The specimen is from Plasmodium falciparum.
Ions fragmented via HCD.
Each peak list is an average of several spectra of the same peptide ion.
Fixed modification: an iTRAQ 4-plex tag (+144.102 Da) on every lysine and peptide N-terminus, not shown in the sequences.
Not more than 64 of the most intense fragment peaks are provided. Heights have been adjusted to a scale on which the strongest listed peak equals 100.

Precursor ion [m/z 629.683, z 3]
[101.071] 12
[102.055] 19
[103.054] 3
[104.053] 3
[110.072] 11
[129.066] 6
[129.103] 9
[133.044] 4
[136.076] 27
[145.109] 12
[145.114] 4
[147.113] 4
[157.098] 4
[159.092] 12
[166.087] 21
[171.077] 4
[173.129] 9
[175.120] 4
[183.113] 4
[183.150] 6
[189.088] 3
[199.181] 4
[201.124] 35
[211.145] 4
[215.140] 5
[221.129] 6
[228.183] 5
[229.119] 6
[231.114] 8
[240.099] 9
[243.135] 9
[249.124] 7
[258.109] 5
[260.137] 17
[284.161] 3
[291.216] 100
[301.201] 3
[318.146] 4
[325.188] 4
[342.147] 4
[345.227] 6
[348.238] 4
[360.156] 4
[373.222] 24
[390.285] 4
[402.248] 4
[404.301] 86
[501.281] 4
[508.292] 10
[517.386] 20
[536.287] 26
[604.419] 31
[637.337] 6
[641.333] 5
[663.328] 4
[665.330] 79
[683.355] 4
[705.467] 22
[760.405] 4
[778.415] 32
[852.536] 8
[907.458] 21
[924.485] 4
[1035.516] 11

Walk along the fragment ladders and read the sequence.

The neutral mass is 1886.027 Da for the 3+ precursor at m/z 629.683.

We read the y series from the C-terminus, starting from water plus a proton (19.018):
y1 291.216: +272.198 = K(+144.10)
y2 404.301: +113.085 = L/I
y3 517.386: +113.085 = L/I
y4 604.419: +87.033 = S
y5 705.467: +101.048 = T
y6 852.536: +147.069 = F
What remains between the final y ion and the whole peptide (MH+)? 1034.50 = an unresolved gap

b series, read from the N-terminus, starting from a proton (1.007):
b1 260.137: +259.130 = D with the terminal +144.10
b2 373.222: +113.085 = L/I
b3 536.287: +163.065 = Y
b4 665.330: +129.043 = E
b5 778.415: +113.085 = L/I
b6 907.458: +129.043 = E
b7 1035.516: +128.058 = Q

This spectrum was matched to DIYELEQFTSIIK, which has a computed mass of 1886.028 Da. These steps cannot tell L from I.

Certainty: 99%
Fragment assignments: y1 291.216, y2 404.301, b4 665.330, int(SI) 201.124, b5 778.415, y4 604.419, imm(Y) 136.076, b3 536.287, b2 373.222, y5 705.467, b6 907.458, y3 517.386, imm(E) 102.055, b1 260.137, imm(Q) 101.071, tag ion 145.109, b7 1035.516, a3 508.292, int(EQ-H2O) 240.099, int(SI-CO) 173.129, int(EL) 243.135, y6 852.536, int(FT-H2O) 231.114, int(FT) 249.124, a2 345.227, a4 637.337, int(FT-CO) 221.129, int(EL-CO) 215.140, int(EQ) 258.109, int(TS-H2O) 171.077, int(SI-H2O) 183.113, b5-H2O 760.405, int(TS) 189.088